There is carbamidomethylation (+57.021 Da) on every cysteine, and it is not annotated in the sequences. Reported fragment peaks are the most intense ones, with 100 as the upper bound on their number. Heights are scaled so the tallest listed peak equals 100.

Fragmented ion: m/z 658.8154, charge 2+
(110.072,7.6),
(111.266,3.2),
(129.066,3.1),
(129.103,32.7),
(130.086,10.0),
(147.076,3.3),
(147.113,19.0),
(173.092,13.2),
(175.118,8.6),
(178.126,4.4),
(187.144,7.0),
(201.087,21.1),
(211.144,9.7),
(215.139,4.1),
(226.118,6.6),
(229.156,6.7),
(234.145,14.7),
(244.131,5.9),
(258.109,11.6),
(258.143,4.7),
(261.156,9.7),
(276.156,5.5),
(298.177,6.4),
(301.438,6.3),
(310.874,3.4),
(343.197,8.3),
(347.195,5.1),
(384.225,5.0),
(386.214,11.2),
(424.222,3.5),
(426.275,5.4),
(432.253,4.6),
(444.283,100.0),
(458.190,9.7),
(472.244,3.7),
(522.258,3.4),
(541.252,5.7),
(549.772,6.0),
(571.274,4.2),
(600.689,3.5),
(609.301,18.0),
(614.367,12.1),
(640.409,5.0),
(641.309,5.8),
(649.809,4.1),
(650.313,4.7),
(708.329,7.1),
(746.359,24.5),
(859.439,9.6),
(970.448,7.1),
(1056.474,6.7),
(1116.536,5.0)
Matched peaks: 147.113 y1 +K, 261.156 y2 +N, 609.301 y5 +SNF, 746.359 y6 +H, 859.439 y7 +I, 1116.536 y9 +EQ, 201.087 b2 +AE, 458.190 b4 +EQ, 571.274 b5 +I, 708.329 b6 +H, 1056.474 b9 +SNF, 129.103 y1-H2O, 130.086 y1-NH3, 244.131 y2-NH3, 549.772 y9-H2O^2, 173.092 a2, 649.809 p-H2O^2, 110.072 imm. H, 650.313 p-H2O^2 iso1
Likeliest peptide: AEEQIHSNFNK
Reliability: confident, 99%
Mods: none
Elemental formula: C56H85N17O20
Share of listed intensity explained: 42%
Backbone bonds with an ion: 6 of 10
Species: Danio rerio
Observed mass: 1315.616 Da
Residues whose order the peaks leave open: A1-E2, E3-Q4, S7-F9

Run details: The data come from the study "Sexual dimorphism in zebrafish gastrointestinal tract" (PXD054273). organism=Danio rerio. Sample conditions: material: gastrointestinal tract. Digestion: trypsin. MS2 spectra: HCD, acquired on Q Exactive HF.